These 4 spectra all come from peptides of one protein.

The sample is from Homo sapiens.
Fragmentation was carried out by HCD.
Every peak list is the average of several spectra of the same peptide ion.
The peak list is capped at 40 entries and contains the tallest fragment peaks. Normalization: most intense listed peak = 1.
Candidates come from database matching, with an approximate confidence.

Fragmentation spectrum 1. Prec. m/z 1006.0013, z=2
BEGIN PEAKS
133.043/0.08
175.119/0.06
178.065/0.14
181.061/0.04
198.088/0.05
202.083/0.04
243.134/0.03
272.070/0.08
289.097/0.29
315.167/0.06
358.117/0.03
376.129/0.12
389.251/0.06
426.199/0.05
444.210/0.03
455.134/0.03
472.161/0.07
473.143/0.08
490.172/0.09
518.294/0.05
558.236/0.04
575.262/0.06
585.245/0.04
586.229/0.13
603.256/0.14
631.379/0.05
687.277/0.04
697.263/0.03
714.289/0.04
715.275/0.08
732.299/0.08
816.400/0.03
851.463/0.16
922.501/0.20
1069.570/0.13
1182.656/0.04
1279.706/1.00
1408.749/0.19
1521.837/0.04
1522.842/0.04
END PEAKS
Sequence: C[Carbamidomethyl]QSNLEPLFAGYIETLR
Conf.: 99%
Labelled peaks:
175.119 → y1 +R
389.251 → y3 +TL
518.294 → y4 +E
631.379 → y5 +I
851.463 → y7 +GY
922.501 → y8 +A
1069.570 → y9 +F
1182.656 → y10 +L
1279.706 → y11 +P
1408.749 → y12 +E
1521.837 → y13 +L
289.097 → b2 +C[Carbamidomethyl]Q
376.129 → b3 +S
490.172 → b4 +N
603.256 → b5 +L
732.299 → b6 +E
272.070 → b2-NH3
358.117 → b3-H2O
472.161 → b4-H2O
473.143 → b4-NH3
585.245 → b5-H2O
586.229 → b5-NH3
714.289 → b6-H2O
715.275 → b6-NH3
133.043 → a1
575.262 → a5
202.083 → int SN
243.134 → int LE
315.167 → int SNL
444.210 → int SNLE
1522.842 → y13 isotope

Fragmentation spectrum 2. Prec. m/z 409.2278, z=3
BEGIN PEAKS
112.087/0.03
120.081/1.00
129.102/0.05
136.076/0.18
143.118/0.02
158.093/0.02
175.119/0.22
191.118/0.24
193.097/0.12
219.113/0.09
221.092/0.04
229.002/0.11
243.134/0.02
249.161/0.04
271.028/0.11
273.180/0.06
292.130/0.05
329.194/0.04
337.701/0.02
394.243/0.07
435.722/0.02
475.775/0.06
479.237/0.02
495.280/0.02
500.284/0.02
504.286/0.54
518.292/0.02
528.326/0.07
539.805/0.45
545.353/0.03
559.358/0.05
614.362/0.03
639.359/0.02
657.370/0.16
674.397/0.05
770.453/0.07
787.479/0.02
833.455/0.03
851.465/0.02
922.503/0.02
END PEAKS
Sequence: FAGYIETLRR
Conf.: 99%
Labelled peaks:
175.119 → y1 +R
545.353 → y4 +TLR
273.180 → y4 2+
674.397 → y5 +E
337.701 → y5 2+
787.479 → y6 +I
394.243 → y6 2+
475.775 → y7 2+ +Y
504.286 → y8 2+ +G
539.805 → y9 2+ +A
219.113 → b2 +FA
158.093 → y1-NH3
528.326 → y4-NH3
657.370 → y5-NH3
770.453 → y6-NH3
495.280 → y8-H2O 2+
191.118 → a2
193.097 → int GY-CO
221.092 → int GY
243.134 → int IE
292.130 → int AGY
500.284 → int ETLR
112.087 → imm. R-NH3
120.081 → imm. F
136.076 → imm. Y

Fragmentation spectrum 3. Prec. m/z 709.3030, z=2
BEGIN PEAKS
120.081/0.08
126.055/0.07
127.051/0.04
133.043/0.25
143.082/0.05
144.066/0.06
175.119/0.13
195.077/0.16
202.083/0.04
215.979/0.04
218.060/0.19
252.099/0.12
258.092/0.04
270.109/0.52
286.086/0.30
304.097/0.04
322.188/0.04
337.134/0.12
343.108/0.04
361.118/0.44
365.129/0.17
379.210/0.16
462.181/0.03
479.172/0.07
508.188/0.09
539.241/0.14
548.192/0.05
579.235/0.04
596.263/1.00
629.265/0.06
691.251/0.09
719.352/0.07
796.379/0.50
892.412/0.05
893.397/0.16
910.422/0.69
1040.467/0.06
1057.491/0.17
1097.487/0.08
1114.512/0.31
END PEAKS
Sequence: [Acetyl]-TC[Carbamidomethyl]GFNSIGC[Carbamidomethyl]GFR
Conf.: 99%
Labelled peaks:
175.119 → y1 +R
322.188 → y2 +F
379.210 → y3 +G
539.241 → y4 +C[Carbamidomethyl]
596.263 → y5 +G
796.379 → y7 +SI
910.422 → y8 +N
1057.491 → y9 +F
1114.512 → y10 +G
144.066 → b1 +[Acetyl]-T
304.097 → b2 +C[Carbamidomethyl]
361.118 → b3 +G
508.188 → b4 +F
579.235 → y5-NH3
892.412 → y8-H2O
893.397 → y8-NH3
1040.467 → y9-NH3
1097.487 → y10-NH3
629.265 → y11-NH3 2+
286.086 → b2-H2O
343.108 → b3-H2O
691.251 → b6-H2O
202.083 → int NS
218.060 → int C[Carbamidomethyl]G
365.129 → int C[Carbamidomethyl]GF
479.172 → int C[Carbamidomethyl]GFN
120.081 → imm. F
133.043 → imm. C(cam)

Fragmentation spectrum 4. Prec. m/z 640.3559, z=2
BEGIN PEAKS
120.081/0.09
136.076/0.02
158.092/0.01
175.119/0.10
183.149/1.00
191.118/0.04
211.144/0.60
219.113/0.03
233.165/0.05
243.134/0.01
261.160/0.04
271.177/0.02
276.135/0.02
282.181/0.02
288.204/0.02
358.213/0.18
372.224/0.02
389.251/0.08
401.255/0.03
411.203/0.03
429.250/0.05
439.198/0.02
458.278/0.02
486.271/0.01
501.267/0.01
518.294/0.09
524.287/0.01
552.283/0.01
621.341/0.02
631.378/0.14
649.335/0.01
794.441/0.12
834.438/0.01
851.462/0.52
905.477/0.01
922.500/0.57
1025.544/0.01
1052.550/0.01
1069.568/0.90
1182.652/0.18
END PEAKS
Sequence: PLFAGYIETLR
Conf.: 99%
Labelled peaks:
175.119 → y1 +R
288.204 → y2 +L
389.251 → y3 +T
518.294 → y4 +E
631.378 → y5 +I
794.441 → y6 +Y
851.462 → y7 +G
922.500 → y8 +A
1069.568 → y9 +F
1182.652 → y10 +L
211.144 → b2 +PL
358.213 → b3 +F
429.250 → b4 +A
486.271 → b5 +G
649.335 → b6 +Y
158.092 → y1-NH3
271.177 → y2-NH3
372.224 → y3-NH3
501.267 → y4-NH3
834.438 → y7-NH3
905.477 → y8-NH3
1052.550 → y9-NH3
183.149 → a2
401.255 → a4
458.278 → a5
621.341 → a6
191.118 → int FA-CO
219.113 → int FA
233.165 → int LF-CO
243.134 → int IE
261.160 → int LF
276.135 → int FAG
439.198 → int FAGY
120.081 → imm. F
136.076 → imm. Y

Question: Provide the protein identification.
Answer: Keratin, type II cuticular Hb3 (KRT83, P78385).

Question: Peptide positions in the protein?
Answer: TCGFNSIGCGFR (2-13), CQSNLEPLFAGYIETLR (152-168), PLFAGYIETLR (158-168), FAGYIETLRR (160-169).

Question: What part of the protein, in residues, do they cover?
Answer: Sequence coverage is 6% (30 of 493 residues).